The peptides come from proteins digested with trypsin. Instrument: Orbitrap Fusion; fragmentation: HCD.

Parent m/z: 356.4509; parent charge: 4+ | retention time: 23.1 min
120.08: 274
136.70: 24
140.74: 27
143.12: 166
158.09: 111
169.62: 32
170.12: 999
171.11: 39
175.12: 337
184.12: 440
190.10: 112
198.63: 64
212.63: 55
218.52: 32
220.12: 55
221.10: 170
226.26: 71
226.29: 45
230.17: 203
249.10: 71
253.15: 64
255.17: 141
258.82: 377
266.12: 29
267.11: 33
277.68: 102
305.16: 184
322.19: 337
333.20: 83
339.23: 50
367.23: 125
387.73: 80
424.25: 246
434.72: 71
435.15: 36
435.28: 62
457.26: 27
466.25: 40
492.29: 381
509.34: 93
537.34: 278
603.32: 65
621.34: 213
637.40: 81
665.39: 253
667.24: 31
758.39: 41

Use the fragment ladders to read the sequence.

The precursor is at m/z 356.4509, its charge is 4+, and its neutral mass is 1421.774 Da.

The y series goes from the C-terminus, and its starting value is water plus a proton (19.018):
y1 175.12: +156.10 = R
y2 322.19: +147.07 = F
y3 435.28: +113.09 = L/I
y4 492.29: +57.01 = G
y5 621.34: +129.05 = E
y6 758.39: +137.05 = H
From the end of the y ladder to the whole peptide (MH+): 664.39 = residues not identified by this step

b ladder, read from the N-terminal end, beginning with a proton (1.007):
b1 367.23: +366.22 = H with the terminal +229.16
b2 424.25: +57.02 = G
b3 537.34: +113.09 = L/I
b4 665.39: +128.05 = Q

The matched peptide is [TMT6plex]-HGLQHEGIFR, calculated mass 1421.773 Da. The ladders do not distinguish L from I.

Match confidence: 0.99
Peak assignments:
immonium F: 120.08
internal GL-CO: 143.12
y1-NH3: 158.09
internal GL: 171.11
y1: 175.12
b1^2: 184.12
b2^2: 212.63
tag ion: 230.17
internal HE-H2O: 249.10
internal HE: 267.11
y2-NH3: 305.16
y2: 322.19
b4^2: 333.20
a1: 339.23
b1: 367.23
b2: 424.25
y7-H2O^2: 434.72
y3: 435.28
b6^2: 466.25
y4: 492.29
a3: 509.34
b3: 537.34
y5-H2O: 603.32
y5: 621.34
a4: 637.40
b4: 665.39
y6: 758.39